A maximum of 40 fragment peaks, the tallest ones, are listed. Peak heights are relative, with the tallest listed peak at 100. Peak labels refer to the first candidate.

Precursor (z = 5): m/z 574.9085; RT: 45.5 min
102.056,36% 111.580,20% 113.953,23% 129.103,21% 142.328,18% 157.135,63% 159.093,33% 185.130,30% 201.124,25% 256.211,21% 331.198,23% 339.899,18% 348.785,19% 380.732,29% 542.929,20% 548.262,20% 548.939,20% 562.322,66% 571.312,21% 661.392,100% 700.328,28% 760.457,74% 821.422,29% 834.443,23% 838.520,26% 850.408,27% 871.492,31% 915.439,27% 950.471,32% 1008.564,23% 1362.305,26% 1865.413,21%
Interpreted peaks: 661.392 y6, 760.457 y7, 562.322 y5, 157.135 a2, 102.056 imm E, 159.093 imm W, 185.130 b2, 380.732 y7 2+, 700.328 b6, 331.198 y6 2+, 129.103 y1-H2O, 571.312 precursor-H2O 5+
ID: IAWEEAEHASKFAELLGEVVVADTKK (60%)

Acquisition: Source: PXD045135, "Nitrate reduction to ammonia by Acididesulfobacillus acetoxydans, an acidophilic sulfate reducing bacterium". The sample was obtained from Acididesulfobacillus acetoxydans. Cells sonicated, proteins reduced, alkylated, captured by protein aggregation capture, trypsin digested, C8 cleanup; nanoLC EASY-nLC1000 C18 50 min gradient, Orbitrap Exploris 480 DDA, MaxQuant LFQ. Sample details: strain: DSM 29876; material: cells; medium: anoxic basal medium with glycerol and yeast extract; time: mid-exponential phase; treatment: nitrate as electron acceptor (20 mM nitrate). Cleaved with trypsin. Precursors were fragmented using HCD; instrument: Orbitrap Exploris 480.